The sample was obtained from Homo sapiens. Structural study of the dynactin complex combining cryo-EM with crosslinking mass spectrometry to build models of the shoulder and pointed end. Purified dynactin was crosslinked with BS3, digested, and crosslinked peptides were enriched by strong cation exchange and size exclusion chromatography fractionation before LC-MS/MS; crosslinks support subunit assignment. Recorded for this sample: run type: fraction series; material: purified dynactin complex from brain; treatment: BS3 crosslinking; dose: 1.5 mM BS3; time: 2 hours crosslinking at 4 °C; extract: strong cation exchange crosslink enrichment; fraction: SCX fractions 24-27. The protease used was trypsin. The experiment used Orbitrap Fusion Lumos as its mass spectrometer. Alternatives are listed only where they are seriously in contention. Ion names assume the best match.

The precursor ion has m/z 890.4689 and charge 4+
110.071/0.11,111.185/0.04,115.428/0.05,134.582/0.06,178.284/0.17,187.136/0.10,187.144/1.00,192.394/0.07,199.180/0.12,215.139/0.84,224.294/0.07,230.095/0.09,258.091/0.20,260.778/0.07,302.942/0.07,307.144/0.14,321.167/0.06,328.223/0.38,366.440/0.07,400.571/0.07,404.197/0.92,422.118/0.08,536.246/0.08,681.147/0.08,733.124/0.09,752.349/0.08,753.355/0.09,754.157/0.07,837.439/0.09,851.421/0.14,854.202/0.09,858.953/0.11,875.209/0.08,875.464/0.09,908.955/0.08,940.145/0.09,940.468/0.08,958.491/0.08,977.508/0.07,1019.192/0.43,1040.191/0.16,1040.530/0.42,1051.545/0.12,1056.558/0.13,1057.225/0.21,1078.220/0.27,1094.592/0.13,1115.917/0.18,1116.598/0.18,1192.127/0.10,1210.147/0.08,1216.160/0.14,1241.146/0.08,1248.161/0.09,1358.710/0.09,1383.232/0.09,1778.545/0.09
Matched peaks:
307.144	y2+
404.197	y3+
752.349	y6+
851.421	y7+
977.508	y24+++
1040.191	y26+++
215.139	b2+
328.223	b3+
187.144	a2+
230.095	int(PC[Carbamidomethyl]-CO)
258.091	int(PC[Carbamidomethyl])
110.071	imm H
1040.530	y26+++ 13C
Candidate: TLLISTLHRPM[Oxidation]DLHVFHALRQPDVPNHPC[Carbamidomethyl]K (90%)
Formula: C158H252N48O42S2 | Theoretical neutral mass: 3557.8500 Da | Intensity explained: 49% | Cleavages seen: 8 of 29 | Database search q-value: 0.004 | From protein: Prolow-density lipoprotein receptor-related protein 1 (LRP1, Q07954) | Residues: 3266-3295 | Organism: Homo sapiens | Observed mass: 3557.846 Da | Residues the ladder does not order: T1-L2, S5-T6, L7-D23, P25-H27, C29-K30